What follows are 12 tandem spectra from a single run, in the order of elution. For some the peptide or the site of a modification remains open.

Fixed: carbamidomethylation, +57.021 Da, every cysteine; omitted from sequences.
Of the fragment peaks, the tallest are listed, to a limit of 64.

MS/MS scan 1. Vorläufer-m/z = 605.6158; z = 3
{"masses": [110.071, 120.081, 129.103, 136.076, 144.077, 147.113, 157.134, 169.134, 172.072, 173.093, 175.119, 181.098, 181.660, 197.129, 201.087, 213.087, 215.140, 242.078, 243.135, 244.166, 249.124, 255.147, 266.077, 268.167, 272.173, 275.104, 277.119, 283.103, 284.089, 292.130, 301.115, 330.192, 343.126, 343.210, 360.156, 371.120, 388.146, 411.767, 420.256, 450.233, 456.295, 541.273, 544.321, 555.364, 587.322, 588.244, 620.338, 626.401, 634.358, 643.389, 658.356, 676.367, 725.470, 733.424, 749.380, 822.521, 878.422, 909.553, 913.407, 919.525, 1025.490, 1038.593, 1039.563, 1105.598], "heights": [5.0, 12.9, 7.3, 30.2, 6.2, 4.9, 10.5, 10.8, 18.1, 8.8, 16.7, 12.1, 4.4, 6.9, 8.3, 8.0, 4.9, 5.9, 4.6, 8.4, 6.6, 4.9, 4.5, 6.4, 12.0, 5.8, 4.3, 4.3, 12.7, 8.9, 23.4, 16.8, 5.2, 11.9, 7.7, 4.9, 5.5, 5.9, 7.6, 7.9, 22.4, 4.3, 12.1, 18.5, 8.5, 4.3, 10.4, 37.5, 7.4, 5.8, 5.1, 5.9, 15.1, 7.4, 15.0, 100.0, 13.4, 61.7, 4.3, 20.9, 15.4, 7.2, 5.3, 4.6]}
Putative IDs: {"AELEGEM(+15.99)GDSHVGLQAR": 0.90}
Ion assignments: 175.12 y1; 544.32 y5; 173.09 a2; 201.09 b2; 643.39 y6; 110.07 immonium H
Likely co-fragmented peptide: NGESPVAVLAPR/2 at m/z 605.33, with 172.07 b2; 272.17 y2; 301.12 b3; 343.21 y3; 388.15 b4; 456.30 y4; 555.36 y5; 626.40 y6; 725.47 y7; 822.52 y8; 909.55 y9; 1038.59 y10

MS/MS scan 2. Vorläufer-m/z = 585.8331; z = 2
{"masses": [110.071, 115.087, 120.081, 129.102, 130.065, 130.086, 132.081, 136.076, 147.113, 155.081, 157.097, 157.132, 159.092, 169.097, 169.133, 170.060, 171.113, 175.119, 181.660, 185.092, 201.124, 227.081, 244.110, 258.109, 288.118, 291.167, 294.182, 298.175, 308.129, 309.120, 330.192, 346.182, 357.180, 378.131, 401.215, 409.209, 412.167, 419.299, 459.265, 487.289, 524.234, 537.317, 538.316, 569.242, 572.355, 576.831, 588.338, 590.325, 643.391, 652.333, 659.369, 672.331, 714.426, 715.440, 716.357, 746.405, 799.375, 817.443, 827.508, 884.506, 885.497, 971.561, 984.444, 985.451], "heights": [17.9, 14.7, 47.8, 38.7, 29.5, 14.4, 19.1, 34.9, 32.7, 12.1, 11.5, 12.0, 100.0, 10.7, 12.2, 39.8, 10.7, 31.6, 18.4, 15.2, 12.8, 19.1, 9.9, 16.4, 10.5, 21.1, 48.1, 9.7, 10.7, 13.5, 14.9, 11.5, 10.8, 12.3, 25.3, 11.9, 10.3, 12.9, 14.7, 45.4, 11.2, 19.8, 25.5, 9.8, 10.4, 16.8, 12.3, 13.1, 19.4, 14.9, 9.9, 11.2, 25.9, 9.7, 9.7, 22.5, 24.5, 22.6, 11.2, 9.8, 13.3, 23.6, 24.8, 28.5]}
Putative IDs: {"QAGSLAALIGNR": 0.90}
Ion assignments: 175.12 y1; 714.43 y7; 971.56 y10; 643.39 y6; 576.83 p-H2O²⁺; 459.27 y4; 346.18 y3; 827.51 y8; 572.36 y5
Likely co-fragmented peptide: AADAVSEALLASATPVSGK/3 at m/z 586.65, with 147.11 y1; 258.11 b3; 291.17 y3; 487.29 y5; 588.34 y6; 659.37 y7; 746.41 y8; 817.44 y9

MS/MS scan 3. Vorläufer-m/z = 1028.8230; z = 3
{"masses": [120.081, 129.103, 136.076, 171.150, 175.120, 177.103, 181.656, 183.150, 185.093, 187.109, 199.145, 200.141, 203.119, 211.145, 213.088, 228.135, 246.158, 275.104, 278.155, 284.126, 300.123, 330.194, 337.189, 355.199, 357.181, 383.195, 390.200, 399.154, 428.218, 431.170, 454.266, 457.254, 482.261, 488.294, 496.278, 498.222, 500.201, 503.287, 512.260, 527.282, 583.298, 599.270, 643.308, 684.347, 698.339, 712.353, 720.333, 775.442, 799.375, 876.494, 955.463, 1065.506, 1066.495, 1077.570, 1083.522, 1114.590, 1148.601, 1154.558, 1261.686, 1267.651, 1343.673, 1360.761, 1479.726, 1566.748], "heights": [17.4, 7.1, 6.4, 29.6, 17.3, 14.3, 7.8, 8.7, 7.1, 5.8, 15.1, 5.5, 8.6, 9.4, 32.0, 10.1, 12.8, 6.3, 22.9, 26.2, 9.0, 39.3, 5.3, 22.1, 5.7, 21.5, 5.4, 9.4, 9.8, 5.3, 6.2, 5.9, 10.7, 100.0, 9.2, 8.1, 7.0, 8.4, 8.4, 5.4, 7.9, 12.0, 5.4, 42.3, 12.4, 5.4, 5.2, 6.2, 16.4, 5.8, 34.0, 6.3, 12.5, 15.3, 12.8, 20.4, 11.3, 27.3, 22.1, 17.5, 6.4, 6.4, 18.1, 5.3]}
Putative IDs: {"GFDGATCGVNIGIGAQSPDIAQGVDTAHEAR": 0.90}
Ion assignments: 684.35 y6; 955.46 y9; 1154.56 y11; 1479.73 y14; 1267.65 y12; 120.08 immonium F; 175.12 y1; 799.38 y7; 177.10 a2; 1083.52 y10; 246.16 y2; 1066.50 y10-NH3; 228.14 internal GIG; 428.22 internal DIAQ; 300.12 internal SPD; 512.26 y4; 583.30 y5; 1065.51 y10-H2O; 1566.75 y15

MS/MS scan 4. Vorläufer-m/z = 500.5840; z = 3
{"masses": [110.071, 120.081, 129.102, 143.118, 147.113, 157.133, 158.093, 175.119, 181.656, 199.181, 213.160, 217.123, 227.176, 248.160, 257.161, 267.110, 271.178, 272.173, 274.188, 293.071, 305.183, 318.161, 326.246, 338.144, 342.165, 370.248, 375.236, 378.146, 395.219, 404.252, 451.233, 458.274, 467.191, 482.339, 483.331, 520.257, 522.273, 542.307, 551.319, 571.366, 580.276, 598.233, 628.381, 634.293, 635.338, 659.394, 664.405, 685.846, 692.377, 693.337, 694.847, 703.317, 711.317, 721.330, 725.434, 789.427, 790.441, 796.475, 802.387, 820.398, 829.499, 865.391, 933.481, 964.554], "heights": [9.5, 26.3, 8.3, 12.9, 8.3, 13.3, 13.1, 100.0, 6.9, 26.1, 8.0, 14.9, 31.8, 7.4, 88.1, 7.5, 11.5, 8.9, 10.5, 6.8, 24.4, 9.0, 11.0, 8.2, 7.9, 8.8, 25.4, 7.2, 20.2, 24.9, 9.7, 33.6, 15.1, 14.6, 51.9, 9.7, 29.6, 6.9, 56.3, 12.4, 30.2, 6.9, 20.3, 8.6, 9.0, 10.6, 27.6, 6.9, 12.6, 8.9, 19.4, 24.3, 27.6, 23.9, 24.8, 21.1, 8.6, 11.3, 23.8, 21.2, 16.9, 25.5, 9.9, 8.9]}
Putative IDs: {"IAEHEMPGLM(+15.99)SLR": 0.99}
Ion assignments: 175.12 y1; 458.27 y4-CH4SO; 580.28 b5; 522.27 y4; 711.32 b6; 865.39 b8; 375.24 y3; 725.43 y7-CH4SO; 789.43 y7; 628.38 y6-CH4SO; 395.22 y7²⁺; 467.19 internal AEHE; 157.13 a2; 158.09 y1-NH3; 692.38 y6; 271.18 y2-NH3; 451.23 b4; 110.07 immonium H
Likely co-fragmented peptide: ETVAHGGSVLFVGTK/3 at m/z 501.27, with 147.11 y1; 248.16 y2; 305.18 y3; 404.25 y4; 551.32 y5; 664.41 y6; 964.55 y10

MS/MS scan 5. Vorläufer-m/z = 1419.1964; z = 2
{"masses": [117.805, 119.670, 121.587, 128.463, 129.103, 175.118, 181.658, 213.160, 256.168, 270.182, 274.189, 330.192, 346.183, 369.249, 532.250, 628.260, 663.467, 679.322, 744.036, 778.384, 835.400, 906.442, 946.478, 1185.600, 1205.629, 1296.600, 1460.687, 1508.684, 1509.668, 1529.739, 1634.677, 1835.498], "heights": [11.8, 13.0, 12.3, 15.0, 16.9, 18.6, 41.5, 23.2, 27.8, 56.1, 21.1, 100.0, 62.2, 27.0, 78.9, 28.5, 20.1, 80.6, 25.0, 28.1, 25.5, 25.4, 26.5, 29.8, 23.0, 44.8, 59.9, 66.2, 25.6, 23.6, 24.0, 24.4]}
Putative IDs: {"IVGVVENM(+15.99)SGLTLPDGTTMQVFGEGGGR": 0.90}
Ion assignments: 679.32 y7; 532.25 y6; 1508.68 y15; 346.18 y4; 270.18 b3; 1296.60 y13; 778.38 y8; 369.25 b4; 906.44 y9; 213.16 b2; 175.12 y1

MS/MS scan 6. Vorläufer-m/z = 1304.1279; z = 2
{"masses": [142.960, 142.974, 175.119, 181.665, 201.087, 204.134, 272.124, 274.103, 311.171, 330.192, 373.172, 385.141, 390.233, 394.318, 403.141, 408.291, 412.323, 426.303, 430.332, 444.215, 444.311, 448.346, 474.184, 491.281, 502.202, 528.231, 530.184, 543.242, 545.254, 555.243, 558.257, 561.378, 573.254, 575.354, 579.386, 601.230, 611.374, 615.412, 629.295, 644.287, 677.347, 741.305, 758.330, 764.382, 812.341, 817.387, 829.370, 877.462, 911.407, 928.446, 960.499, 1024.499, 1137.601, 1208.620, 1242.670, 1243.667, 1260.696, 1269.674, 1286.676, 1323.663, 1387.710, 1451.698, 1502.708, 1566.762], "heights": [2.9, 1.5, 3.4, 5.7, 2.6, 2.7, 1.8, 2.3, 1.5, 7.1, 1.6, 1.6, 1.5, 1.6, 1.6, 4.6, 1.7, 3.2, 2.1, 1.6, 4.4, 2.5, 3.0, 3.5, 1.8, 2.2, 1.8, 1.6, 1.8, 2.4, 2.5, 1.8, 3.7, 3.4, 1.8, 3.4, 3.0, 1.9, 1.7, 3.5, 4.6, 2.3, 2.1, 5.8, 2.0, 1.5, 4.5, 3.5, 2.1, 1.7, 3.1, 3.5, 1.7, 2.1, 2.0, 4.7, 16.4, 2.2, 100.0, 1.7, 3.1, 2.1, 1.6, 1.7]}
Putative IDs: {"AEASDVANAVLDGADALM(+15.99)LSGETSVGK": 0.99}
Ion assignments: 764.38 y8; 677.35 y7; 829.37 b9; 573.25 b6; 644.29 b7; 1024.50 y10; 877.46 y9; 491.28 y5; 960.50 y10-CH4SO; 1387.71 y15-CH4SO; 474.18 b5; 204.13 y2; 201.09 b2; 555.24 b6-H2O; 741.31 b8-NH3; 274.10 internal ASD; 1451.70 y15; 758.33 b8; 1208.62 y12; 911.41 b10-NH3; 812.34 b9-NH3; 272.12 b3; 545.25 a6; 1137.60 y11; 928.45 b10; 1323.66 y13; 373.17 internal ASDV; 390.23 y4

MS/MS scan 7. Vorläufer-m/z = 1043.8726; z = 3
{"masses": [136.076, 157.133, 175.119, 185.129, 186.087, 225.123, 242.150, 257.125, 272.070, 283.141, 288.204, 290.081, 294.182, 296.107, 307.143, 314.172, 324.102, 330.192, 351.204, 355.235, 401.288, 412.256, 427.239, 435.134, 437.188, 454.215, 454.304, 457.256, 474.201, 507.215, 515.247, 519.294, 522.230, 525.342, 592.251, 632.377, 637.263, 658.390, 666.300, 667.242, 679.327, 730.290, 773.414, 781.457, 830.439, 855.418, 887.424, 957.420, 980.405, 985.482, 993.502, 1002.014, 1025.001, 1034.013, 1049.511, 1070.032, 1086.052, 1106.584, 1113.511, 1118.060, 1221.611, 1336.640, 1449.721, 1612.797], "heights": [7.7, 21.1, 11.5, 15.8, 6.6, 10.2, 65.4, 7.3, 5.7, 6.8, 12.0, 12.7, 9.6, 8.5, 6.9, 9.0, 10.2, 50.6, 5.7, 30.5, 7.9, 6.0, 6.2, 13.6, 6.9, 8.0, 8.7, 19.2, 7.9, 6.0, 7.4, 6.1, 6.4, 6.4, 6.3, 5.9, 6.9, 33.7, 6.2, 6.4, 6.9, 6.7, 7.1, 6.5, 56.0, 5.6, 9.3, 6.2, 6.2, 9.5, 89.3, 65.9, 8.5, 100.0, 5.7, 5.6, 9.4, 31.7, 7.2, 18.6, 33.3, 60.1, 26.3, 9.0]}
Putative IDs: {"LQIVAGQANPAPPVGPALGQHGVNIM(+15.99)EFCK": 0.90}
Ion assignments: 1034.01 y19²⁺; 1002.01 y19-CH4SO²⁺; 242.15 b2; 355.24 b3; 1118.06 y21²⁺; 225.12 b2-NH3; 294.18 internal PPV; 985.48 y18²⁺; 1086.05 y21-CH4SO²⁺; 887.42 y16²⁺; 454.30 b4; 1025.00 y19-H2O²⁺; 454.22 y3; 257.13 internal AGQ; 1113.51 y9; 307.14 y2; 437.19 y3-NH3; 283.14 internal ANP; 730.29 y5; 781.46 b8; 525.34 b5; 957.42 y7; 519.29 internal PAPPVG; 412.26 internal QIVA; 1049.51 y9-CH4SO; 351.20 internal PPVG
Likely co-fragmented peptide: ALECYLDDIYGDQEILR/2 at m/z 1043.50, with 175.12 y1; 185.13 b2; 288.20 y2; 314.17 b3; 401.29 y3; 474.20 b4; 637.26 b5; 658.39 y5; 773.41 y6; 830.44 y7; 980.41 b8; 993.50 y8; 1106.58 y9; 1221.61 y10; 1336.64 y11; 1449.72 y12; 1612.80 y13

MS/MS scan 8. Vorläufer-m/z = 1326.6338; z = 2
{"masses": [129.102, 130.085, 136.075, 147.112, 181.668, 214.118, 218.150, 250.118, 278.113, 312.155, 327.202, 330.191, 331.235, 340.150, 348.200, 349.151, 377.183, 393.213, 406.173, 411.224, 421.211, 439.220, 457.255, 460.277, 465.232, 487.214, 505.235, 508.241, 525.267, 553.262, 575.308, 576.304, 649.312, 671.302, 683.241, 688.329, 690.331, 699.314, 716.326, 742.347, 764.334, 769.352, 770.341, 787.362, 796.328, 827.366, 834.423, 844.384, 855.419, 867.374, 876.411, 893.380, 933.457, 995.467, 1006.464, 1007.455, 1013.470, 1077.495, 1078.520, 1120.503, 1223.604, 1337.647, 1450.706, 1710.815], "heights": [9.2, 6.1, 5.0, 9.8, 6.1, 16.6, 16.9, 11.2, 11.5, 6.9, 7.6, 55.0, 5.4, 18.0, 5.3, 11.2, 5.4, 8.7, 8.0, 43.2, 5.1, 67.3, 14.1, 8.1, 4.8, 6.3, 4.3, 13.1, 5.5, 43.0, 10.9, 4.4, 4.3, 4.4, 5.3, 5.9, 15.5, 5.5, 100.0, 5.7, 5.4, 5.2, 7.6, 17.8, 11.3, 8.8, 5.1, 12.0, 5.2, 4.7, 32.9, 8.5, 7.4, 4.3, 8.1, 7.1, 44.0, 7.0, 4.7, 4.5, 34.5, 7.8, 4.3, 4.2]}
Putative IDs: {"(-17.03)-QDLVNYAGVSGDLNPIHWDDEIAK": 0.99}
Ion assignments: 716.33 b6; 439.22 b4; 1013.47 y8; 411.22 a4; 553.26 b5; 1223.60 y10; 876.41 y7; 340.15 b3; 787.36 b7; 218.15 y2; 214.12 internal VN; 690.33 y6; 844.38 b8; 278.11 internal NY; 349.15 internal NYA; 250.12 internal NY-CO; 575.31 y5; 147.11 y1; 129.10 y1-H2O; 460.28 y4; 406.17 internal NYAG; 1337.65 y11; 770.34 b7-NH3; 327.20 internal LVN; 933.46 y17²⁺; 312.16 a3; 130.09 y1-NH3; 688.33 a6; 525.27 a5; 331.24 y3; 764.33 internal PIHWDD; 377.18 internal VNY; 855.42 y15²⁺; 769.35 b7-H2O; 421.21 b4-H2O; 136.08 immonium Y; 995.47 y8-H2O; 649.31 internal PIHWD

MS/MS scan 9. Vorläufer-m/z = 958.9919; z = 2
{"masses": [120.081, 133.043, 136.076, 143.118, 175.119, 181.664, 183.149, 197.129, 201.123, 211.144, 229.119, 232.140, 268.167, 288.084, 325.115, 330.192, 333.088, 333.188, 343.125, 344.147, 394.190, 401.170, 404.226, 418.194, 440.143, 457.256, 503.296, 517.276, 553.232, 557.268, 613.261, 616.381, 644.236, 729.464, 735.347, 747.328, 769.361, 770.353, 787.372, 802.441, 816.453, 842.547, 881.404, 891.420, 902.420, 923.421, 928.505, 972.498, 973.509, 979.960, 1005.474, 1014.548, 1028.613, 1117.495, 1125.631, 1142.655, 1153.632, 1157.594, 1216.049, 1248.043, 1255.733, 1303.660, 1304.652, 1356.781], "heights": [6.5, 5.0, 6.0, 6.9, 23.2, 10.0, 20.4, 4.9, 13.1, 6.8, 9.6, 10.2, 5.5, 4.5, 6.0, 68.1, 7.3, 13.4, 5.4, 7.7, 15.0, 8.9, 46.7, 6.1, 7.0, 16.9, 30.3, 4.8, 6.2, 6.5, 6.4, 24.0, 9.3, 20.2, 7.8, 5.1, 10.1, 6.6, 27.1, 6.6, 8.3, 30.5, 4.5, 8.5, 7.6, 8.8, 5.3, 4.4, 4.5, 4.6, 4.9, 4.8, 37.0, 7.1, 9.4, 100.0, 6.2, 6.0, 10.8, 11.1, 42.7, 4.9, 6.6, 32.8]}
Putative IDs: {"LDDGCTINADLLLVATGR": 0.99}
Ion assignments: 1142.66 y11; 404.23 y4; 1255.73 y12; 1028.61 y10; 1356.78 y13; 842.55 y8; 503.30 y5; 616.38 y6; 175.12 y1; 729.46 y7; 333.19 y3; 201.12 a2; 232.14 y2; 229.12 b2; 1125.63 y11-NH3; 644.24 b6-H2O; 401.17 b4; 344.15 b3; 333.09 internal DGC; 133.04 immonium C(cam); 288.08 internal DDG

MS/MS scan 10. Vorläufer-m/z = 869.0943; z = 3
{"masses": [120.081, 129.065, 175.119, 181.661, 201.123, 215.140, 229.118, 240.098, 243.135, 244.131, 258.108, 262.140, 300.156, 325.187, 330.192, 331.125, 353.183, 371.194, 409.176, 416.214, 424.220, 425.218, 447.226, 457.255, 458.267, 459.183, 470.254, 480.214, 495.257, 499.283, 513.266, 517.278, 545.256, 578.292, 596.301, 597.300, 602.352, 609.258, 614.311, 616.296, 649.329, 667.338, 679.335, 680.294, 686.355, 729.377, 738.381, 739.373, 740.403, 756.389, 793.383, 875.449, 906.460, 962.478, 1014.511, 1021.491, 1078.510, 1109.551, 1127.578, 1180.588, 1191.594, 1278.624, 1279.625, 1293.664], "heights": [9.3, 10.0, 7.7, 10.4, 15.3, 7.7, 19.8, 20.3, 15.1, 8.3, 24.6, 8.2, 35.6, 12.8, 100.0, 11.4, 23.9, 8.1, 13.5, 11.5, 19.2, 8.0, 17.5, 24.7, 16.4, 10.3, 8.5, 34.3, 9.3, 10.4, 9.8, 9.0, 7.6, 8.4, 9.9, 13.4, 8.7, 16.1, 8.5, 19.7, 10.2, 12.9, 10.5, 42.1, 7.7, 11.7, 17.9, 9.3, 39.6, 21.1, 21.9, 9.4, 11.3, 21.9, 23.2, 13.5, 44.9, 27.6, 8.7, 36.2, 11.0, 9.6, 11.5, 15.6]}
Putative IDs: {"EQIAATAAISAGDQSIGDLIAEAM(+15.99)DK": 0.99}
Ion assignments: 1078.51 y10; 680.29 y6; 480.21 y4; 258.11 b2; 353.18 b3-H2O; 1014.51 y10-CH4SO; 793.38 y7; 756.39 b8; 240.10 b2-H2O; 229.12 internal DL; 616.30 y6-CH4SO; 424.22 b4-H2O; 738.38 b8-H2O; 609.26 y5; 201.12 internal IS; 409.18 y3; 1021.49 y9; 667.34 b7-H2O; 729.38 y7-CH4SO; 1279.63 y12+i; 416.21 y4-CH4SO; 331.13 internal DQS; 906.46 y8; 1191.59 y11; 129.07 internal AG; 596.30 y11²⁺; 513.27 b5; 1278.62 y12; 739.37 b8-NH3; 495.26 b5-H2O; 614.31 b6; 244.13 y2-H2O; 262.14 y2; 371.19 b3; 545.26 y5-CH4SO

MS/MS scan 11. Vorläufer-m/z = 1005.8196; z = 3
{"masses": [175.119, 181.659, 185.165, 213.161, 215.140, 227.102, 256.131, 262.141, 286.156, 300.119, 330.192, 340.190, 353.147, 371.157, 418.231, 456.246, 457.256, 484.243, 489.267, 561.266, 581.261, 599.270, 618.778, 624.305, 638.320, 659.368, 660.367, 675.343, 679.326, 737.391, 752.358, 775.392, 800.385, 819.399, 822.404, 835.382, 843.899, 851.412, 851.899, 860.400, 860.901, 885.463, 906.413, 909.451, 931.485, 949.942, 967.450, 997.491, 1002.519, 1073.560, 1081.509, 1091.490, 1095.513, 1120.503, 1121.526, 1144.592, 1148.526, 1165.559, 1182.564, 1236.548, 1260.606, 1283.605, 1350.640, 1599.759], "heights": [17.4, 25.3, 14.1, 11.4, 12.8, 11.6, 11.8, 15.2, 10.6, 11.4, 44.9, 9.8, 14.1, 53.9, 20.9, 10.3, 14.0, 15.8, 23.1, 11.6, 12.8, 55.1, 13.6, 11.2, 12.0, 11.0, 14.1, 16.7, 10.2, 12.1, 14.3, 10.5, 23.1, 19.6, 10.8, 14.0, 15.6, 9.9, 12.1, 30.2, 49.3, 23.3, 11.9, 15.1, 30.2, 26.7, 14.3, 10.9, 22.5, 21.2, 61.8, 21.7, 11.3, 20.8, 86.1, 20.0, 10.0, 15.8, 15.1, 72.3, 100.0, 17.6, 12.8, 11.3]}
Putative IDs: {"RDAEAYLGEDITDAVITTPAYFNDAQR": 0.60}
Ion assignments: 1081.51 y9; 1120.50 b10; 819.40 b7; 1283.61 y11; 175.12 y1; 1182.56 y10; 997.49 y18-NH3²⁺; 286.16 y2-NH3; 775.39 y14-NH3²⁺

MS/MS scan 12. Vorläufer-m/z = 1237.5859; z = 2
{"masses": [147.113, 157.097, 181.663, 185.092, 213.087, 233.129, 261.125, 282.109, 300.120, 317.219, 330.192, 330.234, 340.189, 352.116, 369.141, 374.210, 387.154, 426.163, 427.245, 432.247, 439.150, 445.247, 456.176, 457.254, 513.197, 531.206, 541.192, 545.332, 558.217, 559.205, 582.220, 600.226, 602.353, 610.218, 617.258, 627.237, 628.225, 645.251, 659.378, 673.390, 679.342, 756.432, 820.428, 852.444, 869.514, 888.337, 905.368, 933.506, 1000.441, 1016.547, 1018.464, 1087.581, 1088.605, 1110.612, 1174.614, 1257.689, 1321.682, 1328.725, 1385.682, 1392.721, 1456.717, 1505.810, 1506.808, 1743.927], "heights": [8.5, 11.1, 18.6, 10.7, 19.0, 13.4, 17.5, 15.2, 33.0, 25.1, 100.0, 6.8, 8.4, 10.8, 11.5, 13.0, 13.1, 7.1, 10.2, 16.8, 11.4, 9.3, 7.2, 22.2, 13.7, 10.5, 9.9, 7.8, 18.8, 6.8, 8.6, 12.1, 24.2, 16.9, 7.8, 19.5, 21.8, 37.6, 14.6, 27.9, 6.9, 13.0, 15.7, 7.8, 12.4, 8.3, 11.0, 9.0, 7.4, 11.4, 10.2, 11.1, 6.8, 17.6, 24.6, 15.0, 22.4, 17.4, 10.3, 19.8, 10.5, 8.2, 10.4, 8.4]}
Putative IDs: {"SPDSSGNPYLAFSAM(+15.99)LM(+15.99)AGLDGIK": 0.99}
Ion assignments: 645.25 b7; 300.12 b3; 673.39 y7; 317.22 y3; 1174.61 y12-CH4SO; 602.35 y6; 1321.68 y13-CH4SO; 628.23 b7-NH3; 1392.72 y14-CH4SO; 627.24 b7-H2O; 213.09 internal PD; 558.22 internal PDSSGN; 261.13 internal PY; 432.25 y4; 820.43 y8; 282.11 b3-H2O; 513.20 b6-H2O; 233.13 internal PY-CO; 387.15 b4; 756.43 y8-CH4SO; 374.21 internal PYL; 869.51 y9-CH4SO; 369.14 b4-H2O; 1016.55 y10-CH4SO; 157.10 a2; 1087.58 y11-CH4SO; 905.37 b9; 185.09 b2; 531.21 b6; 1456.72 y14; 1506.81 y15-CH4SO+i; 1385.68 y13; 445.25 internal PYLA; 933.51 y9; 147.11 y1; 888.34 b9-NH3; 1505.81 y15-CH4SO; 617.26 a7; 545.33 y5; 1000.44 b10-H2O; 456.18 b5-H2O; 679.34 internal PYLAFS

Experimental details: The sample was obtained from Mycobacterium tuberculosis H37Rv. The protease here was trypsin. Instrument of acquisition: Orbitrap Eclipse.